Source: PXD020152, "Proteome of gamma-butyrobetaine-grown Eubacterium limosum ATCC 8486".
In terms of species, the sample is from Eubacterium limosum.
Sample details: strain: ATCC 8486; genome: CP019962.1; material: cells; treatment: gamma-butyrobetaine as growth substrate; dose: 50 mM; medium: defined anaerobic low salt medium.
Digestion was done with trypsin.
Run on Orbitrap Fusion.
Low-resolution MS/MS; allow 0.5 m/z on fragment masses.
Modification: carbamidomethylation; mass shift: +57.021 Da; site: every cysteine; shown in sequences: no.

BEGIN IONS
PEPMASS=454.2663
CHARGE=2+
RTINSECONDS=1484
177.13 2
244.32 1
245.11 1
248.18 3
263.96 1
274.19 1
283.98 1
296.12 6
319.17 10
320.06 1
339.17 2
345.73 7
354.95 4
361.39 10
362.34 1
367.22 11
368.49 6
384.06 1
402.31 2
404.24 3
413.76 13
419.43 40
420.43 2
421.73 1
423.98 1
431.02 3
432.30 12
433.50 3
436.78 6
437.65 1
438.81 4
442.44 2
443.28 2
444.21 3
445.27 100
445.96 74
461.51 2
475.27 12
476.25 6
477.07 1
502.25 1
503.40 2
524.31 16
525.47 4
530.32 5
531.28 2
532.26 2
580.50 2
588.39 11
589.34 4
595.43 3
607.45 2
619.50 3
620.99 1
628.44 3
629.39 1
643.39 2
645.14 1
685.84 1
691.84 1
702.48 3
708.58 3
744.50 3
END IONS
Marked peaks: 248.18 (y2 +TK), 361.39 (y3 +I), 524.31 (y4 +Y), 595.43 (y5 +A), 708.58 (y6 +L), 354.95 (y6²⁺), 367.22 (b4-NH3), 530.32 (b5-NH3), 744.50 (b7-NH3), 445.27 (precursor-H2O²⁺), 362.34 (y3 iso1), 525.47 (y4 iso1), 531.28 (b5-NH3 iso1)
Rank 1: QALAYITK
Probability: 99%
Close rivals: nothing close
Modifications: none
Precursor mass error: +0.6 ppm
Matched intensity: 37%
Bond coverage: 5 of 7
From protein: Large ribosomal subunit protein bL17 (rplQ, A0AAC9QT67)
Residues: 62-69
Organism: Eubacterium limosum
Measured neutral mass: 906.518 Da
Order taken from the database: Q1-A2, T7-K8